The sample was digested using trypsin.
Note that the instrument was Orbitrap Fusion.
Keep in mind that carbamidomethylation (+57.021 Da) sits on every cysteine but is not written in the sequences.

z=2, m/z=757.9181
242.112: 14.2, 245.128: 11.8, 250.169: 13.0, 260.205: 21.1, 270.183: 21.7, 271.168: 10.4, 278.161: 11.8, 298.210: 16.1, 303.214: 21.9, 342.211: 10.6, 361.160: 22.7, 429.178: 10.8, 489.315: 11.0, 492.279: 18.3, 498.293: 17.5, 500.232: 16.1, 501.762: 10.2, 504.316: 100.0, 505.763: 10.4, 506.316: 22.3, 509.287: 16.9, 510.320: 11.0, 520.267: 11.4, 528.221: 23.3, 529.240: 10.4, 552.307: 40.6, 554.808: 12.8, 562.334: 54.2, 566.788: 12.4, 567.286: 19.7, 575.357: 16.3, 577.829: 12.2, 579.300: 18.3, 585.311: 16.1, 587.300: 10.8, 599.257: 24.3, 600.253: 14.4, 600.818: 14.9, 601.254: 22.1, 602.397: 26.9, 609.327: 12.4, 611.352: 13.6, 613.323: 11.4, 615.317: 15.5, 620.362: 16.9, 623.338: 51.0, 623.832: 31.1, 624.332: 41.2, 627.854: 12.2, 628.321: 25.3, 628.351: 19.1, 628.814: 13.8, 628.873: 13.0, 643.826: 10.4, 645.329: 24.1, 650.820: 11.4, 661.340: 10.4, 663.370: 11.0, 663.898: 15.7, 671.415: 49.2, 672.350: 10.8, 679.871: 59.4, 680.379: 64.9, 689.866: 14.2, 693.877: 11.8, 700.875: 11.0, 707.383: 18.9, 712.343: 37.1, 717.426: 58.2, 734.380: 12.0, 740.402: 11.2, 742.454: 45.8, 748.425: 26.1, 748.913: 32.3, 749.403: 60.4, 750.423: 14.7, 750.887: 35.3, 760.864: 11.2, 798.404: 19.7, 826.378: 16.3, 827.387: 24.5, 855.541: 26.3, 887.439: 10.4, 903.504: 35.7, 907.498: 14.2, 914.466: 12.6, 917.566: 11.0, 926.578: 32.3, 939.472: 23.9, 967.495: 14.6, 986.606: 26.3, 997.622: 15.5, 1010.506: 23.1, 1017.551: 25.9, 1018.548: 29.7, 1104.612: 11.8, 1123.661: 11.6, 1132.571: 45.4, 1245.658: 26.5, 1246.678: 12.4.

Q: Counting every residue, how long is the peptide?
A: Residues: 13.

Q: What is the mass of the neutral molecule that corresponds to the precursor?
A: Taking the proton mass 1.00728 off the m/z and then multiplying by 2 gives 1513.822 Da.

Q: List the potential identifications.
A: GVILDNWDLSVKR (0.99)

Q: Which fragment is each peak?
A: 749.403 [parent-NH3^2] | 679.871 [y11^2] | 717.426 [y6] | 623.338 [y10^2] | 1132.571 [y9] | 903.504 [y7] | 748.913 [parent-H2O^2] | 1018.548 [y8 13C] | 602.397 [y5] | 1245.658 [y10] | 1017.551 [y8] | 303.214 [y2] | 270.183 [b3] | 798.404 [b7] | 498.293 [b5] | 509.287 [y8^2] | 566.788 [y9^2] | 489.315 [y4] | 529.240 [internal-LDNW]

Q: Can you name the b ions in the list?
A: b3, b5 and b7.

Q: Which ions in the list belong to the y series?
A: y2, y4, y5, y6, y7, y8, y9, y10 and y11.

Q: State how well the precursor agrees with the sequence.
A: Calculated m/z: 757.9199; error: -2.4 ppm.